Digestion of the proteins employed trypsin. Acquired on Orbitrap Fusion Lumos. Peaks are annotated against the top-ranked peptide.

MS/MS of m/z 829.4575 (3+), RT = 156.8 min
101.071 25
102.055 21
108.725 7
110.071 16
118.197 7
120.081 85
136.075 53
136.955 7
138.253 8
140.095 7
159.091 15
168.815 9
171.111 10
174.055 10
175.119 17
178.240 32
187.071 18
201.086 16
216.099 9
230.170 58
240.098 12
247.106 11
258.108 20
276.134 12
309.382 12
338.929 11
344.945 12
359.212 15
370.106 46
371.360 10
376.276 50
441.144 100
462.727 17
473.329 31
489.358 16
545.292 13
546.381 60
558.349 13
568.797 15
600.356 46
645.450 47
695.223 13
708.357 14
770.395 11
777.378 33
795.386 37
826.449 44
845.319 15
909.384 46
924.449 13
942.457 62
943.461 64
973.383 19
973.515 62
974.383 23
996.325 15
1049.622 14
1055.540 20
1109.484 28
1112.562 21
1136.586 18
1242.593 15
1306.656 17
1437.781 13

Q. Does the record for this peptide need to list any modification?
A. The answer is yes: a TMT 6/10/11-plex tag on the N-terminus and a TMT 6/10/11-plex tag on K17.

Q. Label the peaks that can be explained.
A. 376.276: y1; 489.358: y2; 546.381: y3; 645.450: y4; 1049.622: y7; 600.356: b3; 826.449: b5; 973.515: b6; 1136.586: b7; 1306.656: b9-H2O; 101.071: immonium Q; 102.055: immonium E; 120.081: immonium F; 136.075: immonium Y; 230.170: whole tag

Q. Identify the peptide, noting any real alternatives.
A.
* (tmt)-QLEPEFYTSLFQEVGLK(tmt)	99%